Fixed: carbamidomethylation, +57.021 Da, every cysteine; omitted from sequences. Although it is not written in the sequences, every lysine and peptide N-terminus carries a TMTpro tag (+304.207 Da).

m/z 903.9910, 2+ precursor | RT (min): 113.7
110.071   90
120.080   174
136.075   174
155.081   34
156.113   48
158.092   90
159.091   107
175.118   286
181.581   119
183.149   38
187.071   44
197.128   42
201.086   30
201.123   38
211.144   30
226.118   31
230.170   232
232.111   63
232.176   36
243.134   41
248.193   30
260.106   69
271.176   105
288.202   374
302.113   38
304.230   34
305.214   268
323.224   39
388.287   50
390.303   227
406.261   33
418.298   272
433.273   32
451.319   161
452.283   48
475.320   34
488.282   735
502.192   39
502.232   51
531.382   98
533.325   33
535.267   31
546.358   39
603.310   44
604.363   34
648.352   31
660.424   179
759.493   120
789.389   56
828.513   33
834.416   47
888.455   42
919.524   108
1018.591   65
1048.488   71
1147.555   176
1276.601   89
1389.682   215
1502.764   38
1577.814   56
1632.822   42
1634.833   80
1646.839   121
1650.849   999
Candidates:
- ILEVCVWDAELR, 0.99
Mass error: +0.2 ppm
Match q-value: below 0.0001
Protein match: DnaJ homolog subfamily C member 3 (Dnajc3, Q91YW3)
Protein positions: 180-191
Species: Mus musculus
Neutral mass: 1805.967 Da
Peak assignments:
110.071   90 none
120.080   174 none
136.075   174 none
155.081   34 none
156.113   48 none
158.092   90 y1-17
159.091   107 imm. W
175.118   286 y1
181.581   119 none
183.149   38 none
187.071   44 internal DA
197.128   42 none
201.086   30 internal AE
201.123   38 none
211.144   30 none
226.118   31 none
230.170   232 none
232.111   63 internal VC-28
232.176   36 none
243.134   41 internal LE
248.193   30 none
260.106   69 internal VC
271.176   105 y2-17
288.202   374 y2
302.113   38 internal WD
304.230   34 none
305.214   268 intact tag
323.224   39 none
388.287   50 none
390.303   227 a1
406.261   33 none
418.298   272 b1
433.273   32 none
451.319   161 none
452.283   48 none
475.320   34 none
488.282   735 y4
502.192   39 internal WDAE
502.232   51 internal LEVC
531.382   98 b2
533.325   33 none
535.267   31 none
546.358   39 none
603.310   44 y5
604.363   34 none
648.352   31 none
660.424   179 b3
759.493   120 b4
789.389   56 y6
828.513   33 none
834.416   47 none
888.455   42 y7
919.524   108 b5
1018.591   65 b6
1048.488   71 y8
1147.555   176 y9
1276.601   89 y10
1389.682   215 y11
1502.764   38 none
1577.814   56 none
1632.822   42 none
1634.833   80 none
1646.839   121 none
1650.849   999 none

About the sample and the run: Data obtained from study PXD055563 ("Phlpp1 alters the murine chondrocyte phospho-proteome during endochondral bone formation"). In terms of species, the sample is from Mus musculus. Sample conditions: material: chondrocytes; extract: total protein (unenriched); fraction: 06. The protease used was trypsin. Measured on Orbitrap Fusion Lumos.